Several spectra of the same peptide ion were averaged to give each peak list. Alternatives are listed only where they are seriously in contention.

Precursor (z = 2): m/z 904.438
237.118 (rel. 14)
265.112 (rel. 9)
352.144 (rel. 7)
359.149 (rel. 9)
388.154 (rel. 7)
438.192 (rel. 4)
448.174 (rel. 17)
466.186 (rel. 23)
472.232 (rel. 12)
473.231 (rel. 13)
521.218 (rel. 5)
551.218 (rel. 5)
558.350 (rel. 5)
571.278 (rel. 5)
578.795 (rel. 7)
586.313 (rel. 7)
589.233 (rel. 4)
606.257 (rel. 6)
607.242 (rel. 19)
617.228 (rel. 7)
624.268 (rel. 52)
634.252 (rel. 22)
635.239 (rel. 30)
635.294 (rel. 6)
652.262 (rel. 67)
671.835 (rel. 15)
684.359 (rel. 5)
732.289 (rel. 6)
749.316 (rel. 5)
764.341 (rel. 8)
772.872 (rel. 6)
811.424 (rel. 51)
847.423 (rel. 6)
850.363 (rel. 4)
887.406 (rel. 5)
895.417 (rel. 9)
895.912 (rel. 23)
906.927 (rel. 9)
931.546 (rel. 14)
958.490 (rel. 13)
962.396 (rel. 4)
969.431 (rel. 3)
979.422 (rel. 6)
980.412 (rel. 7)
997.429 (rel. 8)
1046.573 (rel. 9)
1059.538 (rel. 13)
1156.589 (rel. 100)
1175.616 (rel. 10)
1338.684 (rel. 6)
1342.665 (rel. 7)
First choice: TYSNWPTFPQLYYK
Certainty: 99%
Alternative assignments: n/a
PTMs: none
Calculated monoisotopic mass: 1806.8617 Da
Share of listed intensity explained: 79%
Fragment matches:
237.118 a2
265.112 b2
352.144 b3
388.154 internal SNW
438.192 a4
448.174 b4-H2O
466.186 b4
473.231 y3
551.218 internal YSNW
571.278 internal PTFPQ
578.795 y9 2+
586.313 y4
624.268 a5
634.252 b5-H2O
635.239 b5-NH3
652.262 b5
671.835 y10 2+
684.359 internal PTFPQL
732.289 b6-NH3
749.316 b6
811.424 y6
850.363 b7
895.417 prec-H2O 2+
895.912 prec-NH3 2+
958.490 y7
969.431 a8
979.422 b8-H2O
980.412 b8-NH3
997.429 b8
1059.538 y8
1156.589 y9
1342.665 y10

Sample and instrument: The sample was obtained from Zea mays. The spectra were recorded with CID fragmentation.